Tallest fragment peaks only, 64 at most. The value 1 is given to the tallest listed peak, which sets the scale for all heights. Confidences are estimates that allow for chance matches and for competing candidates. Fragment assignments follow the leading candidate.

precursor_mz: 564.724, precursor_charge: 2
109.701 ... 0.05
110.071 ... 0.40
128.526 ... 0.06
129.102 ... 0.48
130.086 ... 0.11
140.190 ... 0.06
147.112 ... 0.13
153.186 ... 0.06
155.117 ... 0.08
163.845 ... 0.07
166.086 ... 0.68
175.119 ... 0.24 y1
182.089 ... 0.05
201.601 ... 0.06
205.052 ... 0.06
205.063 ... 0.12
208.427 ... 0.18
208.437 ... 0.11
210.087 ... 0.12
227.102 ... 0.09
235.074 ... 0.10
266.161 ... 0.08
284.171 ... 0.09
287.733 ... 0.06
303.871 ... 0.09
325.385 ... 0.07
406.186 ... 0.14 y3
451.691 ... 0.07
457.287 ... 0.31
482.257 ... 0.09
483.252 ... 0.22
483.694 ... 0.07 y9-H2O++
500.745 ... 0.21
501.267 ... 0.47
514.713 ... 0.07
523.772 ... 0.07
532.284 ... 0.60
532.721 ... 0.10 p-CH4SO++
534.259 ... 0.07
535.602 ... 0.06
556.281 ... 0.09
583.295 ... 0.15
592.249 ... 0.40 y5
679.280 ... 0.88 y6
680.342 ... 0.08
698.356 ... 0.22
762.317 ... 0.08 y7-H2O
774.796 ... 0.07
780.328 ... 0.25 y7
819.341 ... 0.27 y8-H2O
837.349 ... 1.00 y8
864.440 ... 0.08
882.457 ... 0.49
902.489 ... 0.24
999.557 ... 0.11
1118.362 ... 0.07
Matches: {"GSM(ox)GTSGEAC(cam)R": "almost certain"}
Monoisotopic mass: 1127.4336 Da | Explained intensity: 32% | Cleavages seen: 6 of 10 | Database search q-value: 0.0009 | From protein: Basement membrane-specific heparan sulfate proteoglycan core protein (HSPG2, P98160) | Observed mass: 1127.433 Da

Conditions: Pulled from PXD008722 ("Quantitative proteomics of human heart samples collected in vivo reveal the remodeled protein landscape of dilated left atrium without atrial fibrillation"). Sampled organism(s): Homo sapiens. Experimental condition: material: right atrium biopsy; clinical group: mitral valve regurgitation; fraction: 3. The protease here was trypsin. These are HCD spectra acquired on Q Exactive.